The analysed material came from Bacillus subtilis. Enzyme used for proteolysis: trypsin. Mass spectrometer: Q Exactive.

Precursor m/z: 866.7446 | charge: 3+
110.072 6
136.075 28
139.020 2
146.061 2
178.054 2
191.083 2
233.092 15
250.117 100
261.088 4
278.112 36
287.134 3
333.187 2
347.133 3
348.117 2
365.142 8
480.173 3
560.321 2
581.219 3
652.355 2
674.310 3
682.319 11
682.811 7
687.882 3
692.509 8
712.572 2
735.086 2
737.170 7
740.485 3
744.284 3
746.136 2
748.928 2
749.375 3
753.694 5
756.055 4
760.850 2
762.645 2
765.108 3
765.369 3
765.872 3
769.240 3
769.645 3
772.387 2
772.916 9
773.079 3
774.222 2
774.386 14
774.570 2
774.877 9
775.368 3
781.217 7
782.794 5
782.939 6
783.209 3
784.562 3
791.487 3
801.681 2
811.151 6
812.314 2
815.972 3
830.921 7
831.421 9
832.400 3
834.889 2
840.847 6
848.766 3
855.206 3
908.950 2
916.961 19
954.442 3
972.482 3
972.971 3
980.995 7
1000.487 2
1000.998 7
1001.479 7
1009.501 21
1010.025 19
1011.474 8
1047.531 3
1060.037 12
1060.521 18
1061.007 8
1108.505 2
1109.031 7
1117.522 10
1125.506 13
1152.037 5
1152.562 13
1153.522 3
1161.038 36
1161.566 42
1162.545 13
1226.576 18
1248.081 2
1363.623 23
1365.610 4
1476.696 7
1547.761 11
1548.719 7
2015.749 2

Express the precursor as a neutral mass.
Computed: 2597.212 Da. Method: (m/z − 1.00728) × 3.

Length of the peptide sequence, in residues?
25 residues.

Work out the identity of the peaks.
y3 = 333.187, y5 = 560.321, y10 = 1011.474, y11 = 1125.506, y12 = 1226.576, y13 = 1363.623, y13 2+ = 682.319, y14 = 1476.696, y15 = 1547.761, y15 2+ = 774.386, y16 2+ = 830.921, y18 2+ = 916.961, y19 2+ = 980.995, y20 2+ = 1009.501, y21 2+ = 1060.037, y22 2+ = 1117.522, y23 2+ = 1161.038, b2 = 278.112, b3 = 365.142, b4 = 480.173, b5 = 581.219, y11-NH3 = 1108.505, y15-H2O 2+ = 765.369, y15-NH3 2+ = 765.872, y19-NH3 2+ = 972.482, y20-H2O 2+ = 1000.487, y20-NH3 2+ = 1000.998, y22-NH3 2+ = 1109.031, y23-H2O 2+ = 1152.037, y23-NH3 2+ = 1152.562, b2-NH3 = 261.088, b3-H2O = 347.133, b3-NH3 = 348.117, b23-NH3 2+ = 1153.522, a2 = 250.117, internal-TGQ = 287.134, Imm-H = 110.072, Imm-Y = 136.075, y16 2+ iso1 = 831.421

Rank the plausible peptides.
NYSDTGQTAIAIHTNGGSSYNLGTR
Confidence: 0.99

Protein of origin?
Extracellular metalloprotease (mpr, P39790), residues 274 to 298.

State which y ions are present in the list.
y3, y5, y10, y11, y12, y13, y14, y15, y16, y18, y19, y20, y21, y22 and y23.